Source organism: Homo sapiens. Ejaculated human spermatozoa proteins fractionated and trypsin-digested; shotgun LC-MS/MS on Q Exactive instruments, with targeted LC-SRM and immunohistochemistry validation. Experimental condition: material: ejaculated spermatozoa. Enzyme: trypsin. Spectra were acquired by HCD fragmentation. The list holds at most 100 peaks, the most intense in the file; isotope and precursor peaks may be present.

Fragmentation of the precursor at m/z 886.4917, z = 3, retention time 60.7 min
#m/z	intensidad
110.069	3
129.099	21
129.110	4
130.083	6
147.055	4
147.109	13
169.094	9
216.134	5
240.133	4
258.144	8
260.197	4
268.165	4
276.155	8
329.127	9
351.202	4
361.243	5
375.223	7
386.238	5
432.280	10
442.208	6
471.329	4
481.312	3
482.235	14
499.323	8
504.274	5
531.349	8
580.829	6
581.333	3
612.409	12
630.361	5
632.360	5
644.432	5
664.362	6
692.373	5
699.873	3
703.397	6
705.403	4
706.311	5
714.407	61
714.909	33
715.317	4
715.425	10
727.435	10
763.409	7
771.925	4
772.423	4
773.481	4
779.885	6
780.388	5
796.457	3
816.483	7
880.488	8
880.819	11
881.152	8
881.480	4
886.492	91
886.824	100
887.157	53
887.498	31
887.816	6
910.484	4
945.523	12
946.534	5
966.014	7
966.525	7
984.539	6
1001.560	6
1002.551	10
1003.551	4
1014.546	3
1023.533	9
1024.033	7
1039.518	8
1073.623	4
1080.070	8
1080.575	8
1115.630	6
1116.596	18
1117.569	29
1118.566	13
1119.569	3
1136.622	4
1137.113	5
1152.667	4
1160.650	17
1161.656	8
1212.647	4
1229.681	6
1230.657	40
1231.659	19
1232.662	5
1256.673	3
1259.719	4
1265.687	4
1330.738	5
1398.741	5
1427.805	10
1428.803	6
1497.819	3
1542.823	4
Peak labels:
  276.155 y2
  375.223 y3
  504.274 y4
  632.360 y5
  703.397 y6
  816.483 y7
  945.523 y8
  1073.623 y9
  1160.650 y10
  580.829 y10 2+
  1259.719 y11
  630.361 y11 2+
  1330.738 y12
  1427.805 y13
  714.407 y13 2+
  1542.823 y14
  771.925 y14 2+
  966.014 y18 2+
  1023.533 y19 2+
  1080.070 y20 2+
  1136.622 y21 2+
  386.238 b4
  499.323 b5
  612.409 b6
  727.435 b7
  1002.551 b10
  1115.630 b11
  1230.657 b12
  664.362 b13 2+
  1398.741 b14
  699.873 b14 2+
  1497.819 b15
  258.144 y2-H2O
  705.403 y13-H2O 2+
  763.409 y14-NH3 2+
  481.312 b5-H2O
  796.457 b8-H2O
  984.539 b10-H2O
  1212.647 b12-H2O
  471.329 a5
  880.488 parent-H2O 3+
  886.492 parent 3+
  216.134 int(SK)
  268.165 int(PAV)
  581.333 y10 2+ isotope
  714.909 y13 2+ isotope
  772.423 y14 2+ isotope
  880.819 parent-H2O 3+ isotope
  881.152 parent-H2O 3+ 2nd isotope
  881.480 parent-H2O 3+ 3rd isotope
  886.824 parent 3+ isotope
  887.157 parent 3+ 2nd isotope
  887.498 parent 3+ 3rd isotope
  946.534 y8 isotope
  1003.551 b10 isotope
  1024.033 y19 2+ isotope
  1080.575 y20 2+ isotope
  1161.656 y10 isotope
  1231.659 b12 isotope
  1232.662 b12 2nd isotope
  1428.803 y13 isotope
Leading candidate: KGSLLIDSSTIDPAVSKELAKEVEK, confident
PTMs: none | Formula: C116H201N29O41 | Error: -0.1 ppm | Backbone bonds with an ion: 18 of 24 | Organism: Homo sapiens | Neutral mass: 2656.453 Da | Order not shown by the fragments: K1-L4, S8-T10, E24-K25